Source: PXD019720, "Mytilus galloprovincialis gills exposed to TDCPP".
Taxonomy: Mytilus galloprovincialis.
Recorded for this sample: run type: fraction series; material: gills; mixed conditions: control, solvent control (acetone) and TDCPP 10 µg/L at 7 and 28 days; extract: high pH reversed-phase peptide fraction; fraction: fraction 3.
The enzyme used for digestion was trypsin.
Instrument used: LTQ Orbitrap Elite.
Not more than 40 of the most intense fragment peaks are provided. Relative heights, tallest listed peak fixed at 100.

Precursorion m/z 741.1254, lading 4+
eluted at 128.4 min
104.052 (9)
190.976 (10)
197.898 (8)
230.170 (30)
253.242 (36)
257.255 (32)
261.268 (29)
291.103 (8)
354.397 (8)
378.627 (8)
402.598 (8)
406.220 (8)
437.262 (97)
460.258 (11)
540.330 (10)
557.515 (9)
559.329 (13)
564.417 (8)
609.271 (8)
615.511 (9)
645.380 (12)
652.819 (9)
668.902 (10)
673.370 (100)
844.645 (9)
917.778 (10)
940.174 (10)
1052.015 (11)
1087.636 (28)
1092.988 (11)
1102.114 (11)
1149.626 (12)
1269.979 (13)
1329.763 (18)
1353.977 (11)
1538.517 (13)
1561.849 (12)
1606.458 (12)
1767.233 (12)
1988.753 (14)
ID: [TMT6plex]-TEVNHETDNMMTEIGALNEAK[TMT6plex]R - highly likely, 90%
Mods: a TMT 6/10/11-plex tag on the N-terminus and a TMT 6/10/11-plex tag on K21
Matched intensity: 32%
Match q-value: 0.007
Protein match: Tektin (MGAL_10B026084, A0A8B6GHQ1)
Residues: 210-231
Species: Mytilus galloprovincialis
Measured neutral mass: 2960.472 Da
Residues whose order the peaks leave open: T1-E2, H5-M10, M11-T12, E13-I14, G15-R22
Peaks accounted for: 673.370 [b4], 230.170 [tag ion], 1087.636 [y8], 1329.763 [y10], 559.329 [b3], 1561.849 [y12], 460.258 [b2], 104.052 [imm. M]